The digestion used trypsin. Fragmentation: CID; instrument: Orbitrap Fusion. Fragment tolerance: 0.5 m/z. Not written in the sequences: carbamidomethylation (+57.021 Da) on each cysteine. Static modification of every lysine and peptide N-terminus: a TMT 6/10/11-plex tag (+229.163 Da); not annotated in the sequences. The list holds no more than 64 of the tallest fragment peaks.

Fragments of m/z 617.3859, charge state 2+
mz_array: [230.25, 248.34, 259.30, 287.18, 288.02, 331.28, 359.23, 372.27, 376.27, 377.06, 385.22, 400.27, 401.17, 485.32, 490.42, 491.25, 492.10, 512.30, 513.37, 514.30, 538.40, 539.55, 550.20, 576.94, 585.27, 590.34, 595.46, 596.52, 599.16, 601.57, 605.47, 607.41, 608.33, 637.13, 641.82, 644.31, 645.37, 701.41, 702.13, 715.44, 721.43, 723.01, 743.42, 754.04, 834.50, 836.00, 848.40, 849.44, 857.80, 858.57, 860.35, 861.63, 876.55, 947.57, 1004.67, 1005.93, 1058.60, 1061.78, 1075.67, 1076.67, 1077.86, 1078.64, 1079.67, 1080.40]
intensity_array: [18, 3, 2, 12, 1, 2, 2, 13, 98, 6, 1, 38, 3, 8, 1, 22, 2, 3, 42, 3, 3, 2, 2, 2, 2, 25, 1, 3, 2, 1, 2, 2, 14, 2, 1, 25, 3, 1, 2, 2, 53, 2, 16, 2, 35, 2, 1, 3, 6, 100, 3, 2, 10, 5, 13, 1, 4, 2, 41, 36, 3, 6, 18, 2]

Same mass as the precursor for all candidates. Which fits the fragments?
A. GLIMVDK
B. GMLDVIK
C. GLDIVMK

Pick A, GLIMVDK. Matched fragment ions of the b and y series: 12 for A, 4 for B and 6 for C.

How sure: confident
Annotated peaks:
m/z 858.57: b6+
m/z 376.27: y1+
m/z 721.43: y4+
m/z 513.37: b3+
m/z 400.27: b2+
m/z 834.50: y5+
m/z 590.34: y3+
m/z 644.31: b4+
m/z 491.25: y2+
m/z 743.42: b5+
m/z 608.33: parent-H2O++
m/z 372.27: a2+
m/z 287.18: b1+
m/z 485.32: a3+
m/z 947.57: y6+
m/z 401.17: b2+ iso1
m/z 514.30: b3+ iso1
m/z 645.37: b4+ iso1
m/z 359.23: y1-NH3+
m/z 259.30: a1+
m/z 492.10: y2+ iso1